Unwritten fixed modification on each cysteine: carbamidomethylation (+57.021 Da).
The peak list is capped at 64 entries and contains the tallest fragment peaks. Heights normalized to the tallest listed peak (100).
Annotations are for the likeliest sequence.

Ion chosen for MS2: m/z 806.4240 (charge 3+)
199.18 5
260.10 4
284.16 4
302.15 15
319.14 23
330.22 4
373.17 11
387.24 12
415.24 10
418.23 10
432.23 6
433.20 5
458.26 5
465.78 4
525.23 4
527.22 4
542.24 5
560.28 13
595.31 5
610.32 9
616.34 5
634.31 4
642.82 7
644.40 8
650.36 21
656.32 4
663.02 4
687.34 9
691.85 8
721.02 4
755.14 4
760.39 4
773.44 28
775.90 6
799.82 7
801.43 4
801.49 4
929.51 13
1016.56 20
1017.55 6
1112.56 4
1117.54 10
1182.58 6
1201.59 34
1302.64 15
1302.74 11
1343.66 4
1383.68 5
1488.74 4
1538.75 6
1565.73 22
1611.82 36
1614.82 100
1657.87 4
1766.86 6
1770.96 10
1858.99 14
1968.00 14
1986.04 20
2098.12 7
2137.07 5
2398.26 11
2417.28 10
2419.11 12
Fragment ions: y4 at 418.23, y6 at 644.40, y7 at 773.44, y9 at 1016.56, y12++ at 650.36, y15 at 1657.87, y16 at 1770.96, y17++ at 929.51, y18 at 1986.04, b3 at 319.14, b4 at 432.23, b5 at 560.28, b7 at 760.39, b12 at 1302.64, b14 at 1488.74, y18-H2O at 1968.00, b12-H2O++ at 642.82, b13-H2O at 1383.68, int SK[+27.9949]E at 373.17, int PSVSK[+27.9949]E at 656.32
Leading candidate: NGFIQSLKDDPSVSK[+27.9949]EILAEAK, leaning; or NGFIQSLKDDPSVS[+27.9949]KEILAEAK, doubtful

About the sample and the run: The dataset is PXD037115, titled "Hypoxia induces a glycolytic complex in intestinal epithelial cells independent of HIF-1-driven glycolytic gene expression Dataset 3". Sample origin: Homo sapiens. The study asks how hypoxia promotes glycolysis beyond HIF-1-driven transcription of glycolytic enzymes. Rate-limiting glycolytic enzymes were immunoprecipitated from Caco-2 intestinal epithelial cells kept in normoxia or hypoxia (1% O2), and their interactomes were analysed by mass spectrometry. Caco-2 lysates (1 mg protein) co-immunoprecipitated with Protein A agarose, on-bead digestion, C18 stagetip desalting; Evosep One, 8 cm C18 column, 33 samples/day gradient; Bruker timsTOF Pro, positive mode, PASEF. The sample: strain: Caco-2; material: cells. Digestion of the proteins employed trypsin. Processing: isotope clusters collapsed and converted to charge 1; other peaks left as measured.